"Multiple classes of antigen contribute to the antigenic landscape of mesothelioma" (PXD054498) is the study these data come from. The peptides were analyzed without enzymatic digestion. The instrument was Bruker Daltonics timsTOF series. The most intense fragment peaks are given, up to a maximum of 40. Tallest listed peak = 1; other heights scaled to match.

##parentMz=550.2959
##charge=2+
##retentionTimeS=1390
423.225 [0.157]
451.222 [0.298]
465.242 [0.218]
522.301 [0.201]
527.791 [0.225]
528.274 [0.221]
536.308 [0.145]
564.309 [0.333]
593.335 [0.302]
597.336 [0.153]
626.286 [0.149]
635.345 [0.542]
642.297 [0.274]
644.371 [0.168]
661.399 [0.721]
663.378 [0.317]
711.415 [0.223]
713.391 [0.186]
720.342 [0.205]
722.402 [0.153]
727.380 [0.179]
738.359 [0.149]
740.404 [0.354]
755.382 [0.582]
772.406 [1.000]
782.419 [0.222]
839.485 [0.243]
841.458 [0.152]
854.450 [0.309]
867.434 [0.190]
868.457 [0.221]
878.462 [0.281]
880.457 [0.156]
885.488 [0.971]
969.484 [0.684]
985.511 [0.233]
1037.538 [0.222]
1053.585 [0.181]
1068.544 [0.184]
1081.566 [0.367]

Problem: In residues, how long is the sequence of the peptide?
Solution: It has 9 residues.

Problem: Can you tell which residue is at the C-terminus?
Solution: Leucine or isoleucine (L/I).

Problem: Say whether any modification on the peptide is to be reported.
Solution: None to report.

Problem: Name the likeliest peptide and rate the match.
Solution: DVIHKFNNL
ID confidence: near certain

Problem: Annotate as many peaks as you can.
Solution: 465.242 [b_4] | 593.335 [b_5] | 635.345 [y_5] | 722.402 [b_6-H2O] | 740.404 [b_6] | 755.382 [y_6-NH3] | 772.406 [y_6] | 854.450 [b_7] | 868.457 [y_7-NH3] | 885.488 [y_7]

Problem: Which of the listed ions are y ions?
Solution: y5, y6 and y7.

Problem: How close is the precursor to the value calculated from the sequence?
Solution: The deviation from the calculated m/z of 550.2984 is -4.5 ppm.

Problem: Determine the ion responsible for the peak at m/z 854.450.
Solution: m/z 854.450 represents b_7, namely the first 7 residues (DVIHKFN), charge 1+.